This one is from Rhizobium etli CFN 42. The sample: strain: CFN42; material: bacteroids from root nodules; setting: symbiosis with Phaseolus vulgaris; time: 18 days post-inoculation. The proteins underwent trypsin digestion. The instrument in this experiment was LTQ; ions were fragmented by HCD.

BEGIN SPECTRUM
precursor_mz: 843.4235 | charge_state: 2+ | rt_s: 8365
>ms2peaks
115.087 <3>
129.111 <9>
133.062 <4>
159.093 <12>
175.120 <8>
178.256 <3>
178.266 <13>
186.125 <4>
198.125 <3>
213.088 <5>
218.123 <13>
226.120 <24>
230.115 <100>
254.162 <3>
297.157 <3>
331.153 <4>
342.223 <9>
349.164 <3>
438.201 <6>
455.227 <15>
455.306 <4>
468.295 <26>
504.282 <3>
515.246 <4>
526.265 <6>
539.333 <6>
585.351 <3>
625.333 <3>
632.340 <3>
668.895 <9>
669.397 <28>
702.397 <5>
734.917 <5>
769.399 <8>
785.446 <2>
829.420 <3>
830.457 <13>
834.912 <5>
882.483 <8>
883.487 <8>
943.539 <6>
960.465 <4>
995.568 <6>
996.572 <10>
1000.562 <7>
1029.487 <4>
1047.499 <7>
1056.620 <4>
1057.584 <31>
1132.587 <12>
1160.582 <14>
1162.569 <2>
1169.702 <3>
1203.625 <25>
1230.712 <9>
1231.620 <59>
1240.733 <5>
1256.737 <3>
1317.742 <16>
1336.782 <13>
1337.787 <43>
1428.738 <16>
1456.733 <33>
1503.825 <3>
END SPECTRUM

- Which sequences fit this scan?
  {"RPEIEGFMSIAPQPN": 0.99}

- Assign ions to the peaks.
  y1 = 133.062; y2 = 230.115; y4 = 455.227; y5 = 526.265; b2 = 254.162; b5 = 625.333; b7 = 829.420; b8 = 960.465; b9 = 1047.499; b10 = 1160.582; b11 = 1231.620; b13 = 1456.733; y2-NH3 = 213.088; y4-NH3 = 438.201; b9-H2O = 1029.487; b9-H2O++ = 515.246; a10 = 1132.587; a11 = 1203.625; a13 = 1428.738; precursor-NH3++ = 834.912; internal APQ = 297.157